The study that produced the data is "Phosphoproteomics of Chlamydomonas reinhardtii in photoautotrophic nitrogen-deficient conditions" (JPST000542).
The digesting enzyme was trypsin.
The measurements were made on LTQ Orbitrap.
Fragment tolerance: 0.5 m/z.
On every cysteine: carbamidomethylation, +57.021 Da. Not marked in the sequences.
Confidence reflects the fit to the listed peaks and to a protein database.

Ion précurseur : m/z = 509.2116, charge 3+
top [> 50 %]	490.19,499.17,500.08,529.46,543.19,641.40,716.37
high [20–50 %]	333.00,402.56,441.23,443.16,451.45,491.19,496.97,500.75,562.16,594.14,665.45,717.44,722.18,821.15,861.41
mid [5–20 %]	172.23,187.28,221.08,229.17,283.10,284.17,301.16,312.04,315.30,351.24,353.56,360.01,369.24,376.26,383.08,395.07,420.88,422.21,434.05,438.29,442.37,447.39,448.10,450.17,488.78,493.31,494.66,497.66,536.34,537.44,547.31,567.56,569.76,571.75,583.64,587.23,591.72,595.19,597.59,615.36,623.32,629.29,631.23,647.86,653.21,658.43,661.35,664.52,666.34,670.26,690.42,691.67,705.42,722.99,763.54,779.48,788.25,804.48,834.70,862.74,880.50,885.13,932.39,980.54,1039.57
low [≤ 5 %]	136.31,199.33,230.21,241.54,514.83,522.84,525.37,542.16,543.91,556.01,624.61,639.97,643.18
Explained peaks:
y(5): 641.40
b(10)^2+: 543.19
b(5): 594.14
b(7): 722.18
y(7): 861.41
y(3): 441.23
b(8)^2+: 443.16
b(6): 665.45
y(6)^2+: 402.56
y(5)-H2O: 623.32
y(8): 932.39
b(5) iso1: 595.19
b(6) iso1: 666.34
y(3) iso1: 442.37
b(7) iso1: 722.99
y(6): 804.48
y(7)-H3PO4: 763.54
b(12)^2+: 690.42
Candidate sequences:
1. DSNNYAGYEAT(+79.97)LK, 0.98
Formula: C62H93N16O27P | Theoretical neutral mass: 1524.6134 Da | Precursor error: -0.3 ppm | Intensity explained: 27% | Bonds covered: 6 of 12 | Observed mass: 1524.613 Da